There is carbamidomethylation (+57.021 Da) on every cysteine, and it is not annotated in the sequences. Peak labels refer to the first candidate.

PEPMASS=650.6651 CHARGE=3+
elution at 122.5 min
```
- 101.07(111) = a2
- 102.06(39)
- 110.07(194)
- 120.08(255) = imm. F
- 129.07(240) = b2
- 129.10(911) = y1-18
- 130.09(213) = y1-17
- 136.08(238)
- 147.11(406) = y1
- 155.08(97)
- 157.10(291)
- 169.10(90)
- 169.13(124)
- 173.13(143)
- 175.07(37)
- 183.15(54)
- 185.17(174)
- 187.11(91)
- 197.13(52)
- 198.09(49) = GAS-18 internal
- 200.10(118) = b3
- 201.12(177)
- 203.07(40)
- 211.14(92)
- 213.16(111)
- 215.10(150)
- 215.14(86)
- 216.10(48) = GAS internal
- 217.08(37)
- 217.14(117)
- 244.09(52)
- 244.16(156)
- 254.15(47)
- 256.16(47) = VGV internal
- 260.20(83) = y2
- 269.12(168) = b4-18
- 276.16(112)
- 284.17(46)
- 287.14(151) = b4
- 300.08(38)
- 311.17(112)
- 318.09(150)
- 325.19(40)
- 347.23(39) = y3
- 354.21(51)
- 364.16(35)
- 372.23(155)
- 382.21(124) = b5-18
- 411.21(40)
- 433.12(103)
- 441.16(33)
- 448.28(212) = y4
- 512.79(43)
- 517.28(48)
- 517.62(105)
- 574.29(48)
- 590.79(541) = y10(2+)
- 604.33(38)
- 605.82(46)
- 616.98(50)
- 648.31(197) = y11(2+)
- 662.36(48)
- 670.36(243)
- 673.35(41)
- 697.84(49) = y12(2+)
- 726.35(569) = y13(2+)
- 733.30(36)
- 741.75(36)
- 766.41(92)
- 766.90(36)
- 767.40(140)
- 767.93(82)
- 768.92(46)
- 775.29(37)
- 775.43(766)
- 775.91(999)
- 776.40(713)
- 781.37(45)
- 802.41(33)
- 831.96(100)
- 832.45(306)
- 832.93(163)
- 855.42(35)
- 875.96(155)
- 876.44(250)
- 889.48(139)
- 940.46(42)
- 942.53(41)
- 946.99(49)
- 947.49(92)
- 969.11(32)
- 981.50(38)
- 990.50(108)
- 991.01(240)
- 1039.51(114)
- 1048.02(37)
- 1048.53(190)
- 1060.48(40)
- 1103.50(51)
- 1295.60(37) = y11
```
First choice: AGASIVGVN[+0.9840]CRFGPDTSLK, probability 0.99
Mods: deamidation on N9
Calculated mass: 1948.9677 Da
Mass error: +3.0 ppm
Matched intensity: 32%
Neutral mass: 1948.973 Da

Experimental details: Origin (species): Homo sapiens. The sample: method: Q Exactive, LC-MS/MS. The protease used was trypsin. Fragmentation technique: HCD.